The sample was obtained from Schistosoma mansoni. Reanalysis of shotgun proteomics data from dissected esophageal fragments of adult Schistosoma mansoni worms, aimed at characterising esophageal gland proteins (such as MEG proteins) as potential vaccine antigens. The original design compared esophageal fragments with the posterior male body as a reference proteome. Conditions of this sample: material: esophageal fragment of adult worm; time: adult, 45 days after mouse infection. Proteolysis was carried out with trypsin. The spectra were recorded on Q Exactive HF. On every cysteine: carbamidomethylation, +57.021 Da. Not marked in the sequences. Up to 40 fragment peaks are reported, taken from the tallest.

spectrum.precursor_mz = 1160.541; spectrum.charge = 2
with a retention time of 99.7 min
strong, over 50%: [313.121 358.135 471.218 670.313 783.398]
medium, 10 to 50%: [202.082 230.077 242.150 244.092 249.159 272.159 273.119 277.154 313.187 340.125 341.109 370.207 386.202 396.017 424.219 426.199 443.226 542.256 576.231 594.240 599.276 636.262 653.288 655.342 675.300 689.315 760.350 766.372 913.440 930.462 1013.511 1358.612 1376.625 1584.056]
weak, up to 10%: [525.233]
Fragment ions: 358.135 b(3) | 471.218 b(4) | 670.313 b(6) | 313.121 y(2) | 783.398 b(7) | 249.159 int(LY-CO) | 653.288 b(6)-NH3 | 273.119 int(NSA) | 930.462 b(8) | 766.372 b(7)-NH3 | 599.276 b(5) | 202.082 a(2) | 386.202 int(NSAL) | 913.440 b(8)-NH3 | 1376.625 b(12) | 277.154 int(LY) | 244.092 int(DQ) | 313.187 int(LQA) | 341.109 b(3)-NH3 | 230.077 b(2) | 1358.612 b(12)-H2O | 1013.511 b(9)-H2O | 370.207 int(QLQ) | 426.199 y(3) | 242.150 int(QL) | 272.159 int(SAL) | 443.226 a(4) | 340.125 b(3)-H2O
Interpretation: NDQLQALFTESEFVNSALYM (99%)
Modifications: none; Explained intensity: 82%; Backbone bonds with an ion: 10 of 19; Measured neutral mass: 2319.067 Da; Order not shown by the fragments: N1-D2, T9-E12, F13-A17, Y19-M20